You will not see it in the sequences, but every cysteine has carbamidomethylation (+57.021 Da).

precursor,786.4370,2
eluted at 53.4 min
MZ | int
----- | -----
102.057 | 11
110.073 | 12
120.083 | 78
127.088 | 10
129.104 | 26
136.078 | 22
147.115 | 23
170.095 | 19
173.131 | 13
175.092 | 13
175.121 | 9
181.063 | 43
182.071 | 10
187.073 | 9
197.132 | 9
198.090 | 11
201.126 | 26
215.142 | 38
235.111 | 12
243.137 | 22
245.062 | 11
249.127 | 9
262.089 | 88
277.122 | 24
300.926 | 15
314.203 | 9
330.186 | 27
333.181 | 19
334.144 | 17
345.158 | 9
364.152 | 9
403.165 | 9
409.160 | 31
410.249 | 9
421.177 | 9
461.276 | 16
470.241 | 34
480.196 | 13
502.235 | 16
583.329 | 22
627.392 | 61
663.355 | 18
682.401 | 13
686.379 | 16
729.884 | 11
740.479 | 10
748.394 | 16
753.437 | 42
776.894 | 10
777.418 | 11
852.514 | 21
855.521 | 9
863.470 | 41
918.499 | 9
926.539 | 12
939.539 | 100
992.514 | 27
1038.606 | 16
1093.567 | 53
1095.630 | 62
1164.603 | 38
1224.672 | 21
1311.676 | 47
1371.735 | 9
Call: LSFEGVSVAVLHGEK
Assignment confidence: very strong
Mods: none; Calculated mass: 1570.8355 Da; Explained intensity: 43%; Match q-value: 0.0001; Organism: Carnobacterium maltaromaticum
Annotation: 939.539 (y9); 120.083 (imm. F); 1095.630 (y11); 753.437 (y7); 470.241 (y4); 330.186 (b3-H2O); 129.104 (y1-H2O); 201.126 (b2); 147.115 (y1); 583.329 (y5); 852.514 (y8); 1224.672 (y12); 333.181 (y3); 334.144 (FEG internal); 1038.606 (y10); 686.379 (y13++); 682.401 (y6); 173.131 (a2); 110.073 (imm. H); 102.057 (imm. E); 729.884 (y14++); 421.177 (SFEG internal); 1371.735 (y13); 364.152 (SFE internal)

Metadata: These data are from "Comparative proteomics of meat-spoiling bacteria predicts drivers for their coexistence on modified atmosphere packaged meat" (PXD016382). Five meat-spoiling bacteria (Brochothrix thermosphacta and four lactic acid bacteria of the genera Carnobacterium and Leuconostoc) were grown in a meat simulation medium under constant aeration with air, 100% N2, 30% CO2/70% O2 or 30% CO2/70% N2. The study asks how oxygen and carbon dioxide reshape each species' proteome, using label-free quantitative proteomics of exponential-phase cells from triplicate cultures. The sample: material: bacterial cells; medium: meat simulation medium; time: exponential growth phase. The sample was digested using trypsin. MS/MS on Q Exactive HF-X, fragmentation by HCD.